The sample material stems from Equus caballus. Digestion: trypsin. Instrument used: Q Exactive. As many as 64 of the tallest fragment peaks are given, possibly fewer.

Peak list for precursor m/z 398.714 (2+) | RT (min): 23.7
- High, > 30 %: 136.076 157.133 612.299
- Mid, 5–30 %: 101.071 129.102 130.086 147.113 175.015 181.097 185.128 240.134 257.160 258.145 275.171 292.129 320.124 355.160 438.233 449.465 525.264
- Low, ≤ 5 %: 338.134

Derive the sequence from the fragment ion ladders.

At charge 2+, a precursor m/z of 398.714 gives a neutral mass of 795.413 Da.

y series, reading in from the C-terminus, initial value water plus a proton (19.018):
y1 147.113: +128.095 = K
y2 275.171: +128.058 = Q
y3 438.233: +163.062 = Y
y4 525.264: +87.031 = S
y5 612.299: +87.035 = S
Delta (MH+ - last y): 184.12 = a gap, perhaps A + L/I

That gives [184.12 Da]SSYQK; these steps do not settle the rest.

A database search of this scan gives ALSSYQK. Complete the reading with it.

184.12: AL, 184.121 by calculation
Peptide mass: 795.413 Da (calculated).

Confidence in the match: firm, 99%
Peaks accounted for: {"147.113": "y1 +K", "275.171": "y2 +Q", "438.233": "y3 +Y", "525.264": "y4 +S", "612.299": "y5 +S", "185.128": "b2 +AL", "129.102": "y1-H2O", "130.086": "y1-NH3", "257.160": "y2-H2O", "258.145": "y2-NH3", "157.133": "a2", "292.129": "internal YQ", "320.124": "internal SSY-H2O", "338.134": "internal SSY", "101.071": "imm Q", "136.076": "imm Y"}